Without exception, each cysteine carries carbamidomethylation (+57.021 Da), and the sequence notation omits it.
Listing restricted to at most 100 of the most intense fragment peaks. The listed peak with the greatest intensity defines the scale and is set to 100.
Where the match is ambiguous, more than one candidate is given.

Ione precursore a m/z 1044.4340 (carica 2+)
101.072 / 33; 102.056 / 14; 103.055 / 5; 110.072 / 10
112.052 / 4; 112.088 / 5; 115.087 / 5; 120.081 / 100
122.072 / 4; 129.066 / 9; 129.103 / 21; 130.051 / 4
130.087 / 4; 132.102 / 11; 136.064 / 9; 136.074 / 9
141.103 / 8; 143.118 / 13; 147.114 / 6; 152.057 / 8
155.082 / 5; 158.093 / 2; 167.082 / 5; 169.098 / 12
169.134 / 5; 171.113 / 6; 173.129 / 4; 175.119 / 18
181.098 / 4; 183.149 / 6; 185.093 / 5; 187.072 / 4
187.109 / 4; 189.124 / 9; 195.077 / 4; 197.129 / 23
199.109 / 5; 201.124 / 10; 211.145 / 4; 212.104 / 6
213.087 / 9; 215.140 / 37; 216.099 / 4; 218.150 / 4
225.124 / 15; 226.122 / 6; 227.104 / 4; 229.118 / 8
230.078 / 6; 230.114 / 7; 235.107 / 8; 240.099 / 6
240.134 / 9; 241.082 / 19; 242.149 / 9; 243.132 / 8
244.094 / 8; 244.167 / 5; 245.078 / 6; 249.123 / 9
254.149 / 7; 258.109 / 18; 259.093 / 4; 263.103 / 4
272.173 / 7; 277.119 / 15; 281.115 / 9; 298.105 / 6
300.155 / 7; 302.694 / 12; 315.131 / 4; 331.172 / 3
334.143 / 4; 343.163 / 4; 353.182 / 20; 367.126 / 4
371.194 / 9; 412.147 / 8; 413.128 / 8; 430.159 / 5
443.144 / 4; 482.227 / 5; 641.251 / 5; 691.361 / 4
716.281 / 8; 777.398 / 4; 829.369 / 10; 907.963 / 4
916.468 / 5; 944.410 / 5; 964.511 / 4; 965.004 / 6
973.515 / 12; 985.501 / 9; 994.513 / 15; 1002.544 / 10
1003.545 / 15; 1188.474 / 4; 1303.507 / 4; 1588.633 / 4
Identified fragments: 132.102 = y1 +I, 189.124 = y2 +G, 716.281 = y7, 829.369 = y8 +L, 944.410 = y9 +D, 1188.474 = y11 +ED, 1303.507 = y12 +D, 1588.633 = y15 +GDL, 243.132 = b2 +EI, 371.194 = b3 +Q, 171.113 = y2-H2O, 641.251 = y6-H2O, 225.124 = b2-H2O, 353.182 = b3-H2O, 482.227 = b4-H2O, 102.056 = a1, 215.140 = a2, 230.078 = internal-GGD, 315.131 = internal-QEG, 343.163 = internal-DLGG, 430.159 = internal-QEGD, 101.072 = imm(Q), 120.081 = imm(F)
Sequence: EIQEGDLDEDDLGGDFEGI with a sodium ion in place of a proton (+21.982 Da); the site is not settled (highly likely)
From protein: 26S proteasome non-ATPase regulatory subunit 3 (rpn-3, Q7S4G9); Species: Neurospora crassa; Neutral mass: 2086.853 Da

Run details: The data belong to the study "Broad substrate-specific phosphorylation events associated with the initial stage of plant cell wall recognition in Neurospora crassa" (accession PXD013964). The origin of the sample is Neurospora crassa. The sample: strain: FGSC 2489; genotype: wild type; medium: Vogel's salts, pre-grown on 2% sucrose; treatment: D-galacturonic acid + L-rhamnose; dose: 1 mM each; time: 2 minute; extract: IMAC phosphopeptide enrichment. Proteolysis was carried out with trypsin. Acquired on Q Exactive.